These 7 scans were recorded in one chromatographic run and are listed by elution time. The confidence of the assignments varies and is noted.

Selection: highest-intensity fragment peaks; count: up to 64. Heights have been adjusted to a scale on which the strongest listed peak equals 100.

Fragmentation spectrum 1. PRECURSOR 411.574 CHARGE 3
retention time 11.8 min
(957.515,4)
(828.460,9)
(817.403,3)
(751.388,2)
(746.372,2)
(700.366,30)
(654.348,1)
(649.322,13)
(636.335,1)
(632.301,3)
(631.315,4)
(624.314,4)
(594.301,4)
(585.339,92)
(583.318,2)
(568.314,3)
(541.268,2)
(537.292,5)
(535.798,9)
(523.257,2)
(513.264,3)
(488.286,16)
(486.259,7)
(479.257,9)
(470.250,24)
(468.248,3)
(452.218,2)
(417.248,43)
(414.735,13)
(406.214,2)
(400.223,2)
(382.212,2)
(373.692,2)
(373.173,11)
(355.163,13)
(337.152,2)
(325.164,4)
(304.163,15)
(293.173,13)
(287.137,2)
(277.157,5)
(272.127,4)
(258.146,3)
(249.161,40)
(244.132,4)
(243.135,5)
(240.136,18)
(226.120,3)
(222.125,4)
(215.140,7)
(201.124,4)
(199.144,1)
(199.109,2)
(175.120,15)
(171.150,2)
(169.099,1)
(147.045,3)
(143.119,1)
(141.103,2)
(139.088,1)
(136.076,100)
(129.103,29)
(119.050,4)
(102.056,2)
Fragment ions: none
Call: none found

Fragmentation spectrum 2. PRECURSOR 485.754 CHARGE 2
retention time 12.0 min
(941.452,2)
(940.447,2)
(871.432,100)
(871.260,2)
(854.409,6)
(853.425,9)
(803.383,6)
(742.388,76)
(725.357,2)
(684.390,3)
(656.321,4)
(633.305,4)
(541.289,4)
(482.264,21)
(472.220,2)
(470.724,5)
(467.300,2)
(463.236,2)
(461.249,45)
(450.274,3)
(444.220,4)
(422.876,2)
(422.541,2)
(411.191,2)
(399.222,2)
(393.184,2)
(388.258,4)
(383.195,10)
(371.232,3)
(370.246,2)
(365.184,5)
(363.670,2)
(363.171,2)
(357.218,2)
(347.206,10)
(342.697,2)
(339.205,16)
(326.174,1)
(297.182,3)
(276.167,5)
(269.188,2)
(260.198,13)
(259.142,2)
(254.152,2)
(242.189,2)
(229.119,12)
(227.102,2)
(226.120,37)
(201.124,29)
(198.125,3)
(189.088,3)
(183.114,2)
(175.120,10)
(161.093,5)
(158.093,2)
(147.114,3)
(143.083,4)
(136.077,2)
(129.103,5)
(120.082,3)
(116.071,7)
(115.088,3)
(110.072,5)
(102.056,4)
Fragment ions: none
Call: no peptide assigned

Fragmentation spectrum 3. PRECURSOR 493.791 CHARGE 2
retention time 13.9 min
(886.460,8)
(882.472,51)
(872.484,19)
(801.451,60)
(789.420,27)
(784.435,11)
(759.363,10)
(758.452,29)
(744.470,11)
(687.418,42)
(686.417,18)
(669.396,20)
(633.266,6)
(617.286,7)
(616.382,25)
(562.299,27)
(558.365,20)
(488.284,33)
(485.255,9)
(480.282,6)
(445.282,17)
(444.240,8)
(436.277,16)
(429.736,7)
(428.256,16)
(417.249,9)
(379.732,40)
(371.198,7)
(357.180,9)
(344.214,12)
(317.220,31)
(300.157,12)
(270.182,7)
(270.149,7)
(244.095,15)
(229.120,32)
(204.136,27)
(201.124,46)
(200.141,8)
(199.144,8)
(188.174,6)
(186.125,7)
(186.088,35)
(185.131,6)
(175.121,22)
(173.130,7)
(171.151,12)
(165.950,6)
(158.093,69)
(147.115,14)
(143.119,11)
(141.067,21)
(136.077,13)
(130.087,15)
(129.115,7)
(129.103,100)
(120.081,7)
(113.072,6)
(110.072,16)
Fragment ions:
ion	m/z
y1	175.121
y3	417.249
y4	488.284
y5	616.382
y6	687.418
y6(2+)	344.214
y7	758.452
y7(2+)	379.732
y8(2+)	436.277
b2	229.120
b3	300.157
b4	371.198
y1-17	158.093
a2	201.124
immonium R	129.115
Call: DLAAKALER
How sure: fairly high, 95%
Share of listed intensity explained: 35%; Backbone bonds with an ion: 7 of 8
Apparently also in the isolation window: NADQLQLGK [z=2] - y1 147.115, b2 186.088, y2 204.136, y3 317.220, y4 445.282, y5 558.365, y7 801.451, y8 872.484

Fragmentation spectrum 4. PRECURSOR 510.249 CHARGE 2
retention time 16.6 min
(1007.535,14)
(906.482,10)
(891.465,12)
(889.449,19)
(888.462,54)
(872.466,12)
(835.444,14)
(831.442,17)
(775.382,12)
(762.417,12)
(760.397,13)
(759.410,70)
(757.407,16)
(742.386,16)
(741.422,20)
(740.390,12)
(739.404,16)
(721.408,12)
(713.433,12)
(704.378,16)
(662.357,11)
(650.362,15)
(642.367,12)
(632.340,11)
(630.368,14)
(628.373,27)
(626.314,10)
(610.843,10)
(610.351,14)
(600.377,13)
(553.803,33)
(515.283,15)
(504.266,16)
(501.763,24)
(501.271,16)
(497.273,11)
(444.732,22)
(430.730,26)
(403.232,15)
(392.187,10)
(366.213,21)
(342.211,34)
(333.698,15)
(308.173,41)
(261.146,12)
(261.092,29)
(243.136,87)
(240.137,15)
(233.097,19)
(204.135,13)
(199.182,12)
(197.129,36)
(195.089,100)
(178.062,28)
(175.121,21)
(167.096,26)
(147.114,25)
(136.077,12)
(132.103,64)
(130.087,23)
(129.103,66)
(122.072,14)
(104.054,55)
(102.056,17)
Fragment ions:
ion	m/z
y1	175.121
y3	403.232
y5	630.368
y6	759.410
b2	261.092
y6-17	742.386
a1	102.056
a2	233.097
immonium M	104.054
Call: EMENLVER
How sure: low, 45%

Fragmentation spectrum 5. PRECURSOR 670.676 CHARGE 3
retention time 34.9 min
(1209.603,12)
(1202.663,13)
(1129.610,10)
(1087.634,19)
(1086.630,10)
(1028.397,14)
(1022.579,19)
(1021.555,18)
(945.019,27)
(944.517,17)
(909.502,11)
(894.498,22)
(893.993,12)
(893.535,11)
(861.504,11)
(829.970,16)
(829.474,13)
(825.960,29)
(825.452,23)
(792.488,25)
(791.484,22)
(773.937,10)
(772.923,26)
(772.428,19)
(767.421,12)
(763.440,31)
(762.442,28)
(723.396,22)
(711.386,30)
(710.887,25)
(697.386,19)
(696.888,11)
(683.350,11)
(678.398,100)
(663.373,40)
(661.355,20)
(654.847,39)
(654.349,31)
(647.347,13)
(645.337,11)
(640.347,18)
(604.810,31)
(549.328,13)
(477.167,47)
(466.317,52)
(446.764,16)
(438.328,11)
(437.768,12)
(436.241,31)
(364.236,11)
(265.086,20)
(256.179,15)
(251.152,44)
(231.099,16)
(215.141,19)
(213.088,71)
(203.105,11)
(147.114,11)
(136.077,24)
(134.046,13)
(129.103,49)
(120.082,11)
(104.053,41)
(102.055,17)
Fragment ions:
ion	m/z
y1	134.046
y2	265.086
y4	477.167
b2	251.152
b3	364.236
b12(2+)	604.810
b13(2+)	654.349
b14(2+)	710.887
b13-18(2+)	645.337
immonium M	104.053
immonium F	120.082
b13(2+) M+1	654.847
b14(2+) M+1	711.386
Call: LHIGPDGKFDGAVLLPDMD
How sure: fairly high, 90%
Share of listed intensity explained: 24%; Backbone bonds with an ion: 8 of 18

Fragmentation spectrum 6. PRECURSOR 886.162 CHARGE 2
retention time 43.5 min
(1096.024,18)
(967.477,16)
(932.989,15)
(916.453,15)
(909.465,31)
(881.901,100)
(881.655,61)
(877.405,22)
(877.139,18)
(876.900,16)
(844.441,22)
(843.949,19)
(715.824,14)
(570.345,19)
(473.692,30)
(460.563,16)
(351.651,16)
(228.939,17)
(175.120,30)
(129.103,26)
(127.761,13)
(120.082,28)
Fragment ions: none
Call: no peptide assigned

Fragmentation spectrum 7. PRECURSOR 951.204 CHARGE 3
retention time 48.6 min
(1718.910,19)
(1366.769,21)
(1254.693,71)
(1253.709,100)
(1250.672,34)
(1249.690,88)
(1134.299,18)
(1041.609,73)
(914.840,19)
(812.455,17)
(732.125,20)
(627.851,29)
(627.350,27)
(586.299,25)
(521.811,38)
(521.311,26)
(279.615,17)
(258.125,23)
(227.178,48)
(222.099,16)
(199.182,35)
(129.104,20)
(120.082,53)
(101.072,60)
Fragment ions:
ion	m/z
y9	1041.609
y9(2+)	521.311
y11	1253.709
y11(2+)	627.350
y12	1366.769
b2	227.178
a2	199.182
internal PAFQAA	586.299
immonium Q	101.072
immonium F	120.082
y11(2+) M+1	627.851
Call: LLQPAFQAALLDGFLPDPALLTEKNR
How sure: low, 60%

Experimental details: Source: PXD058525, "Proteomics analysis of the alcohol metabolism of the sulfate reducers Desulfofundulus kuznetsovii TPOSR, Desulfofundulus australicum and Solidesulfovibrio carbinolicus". Protein digestion was performed with trypsin. Mass spectrometer Orbitrap Exploris 480, fragmentation HCD.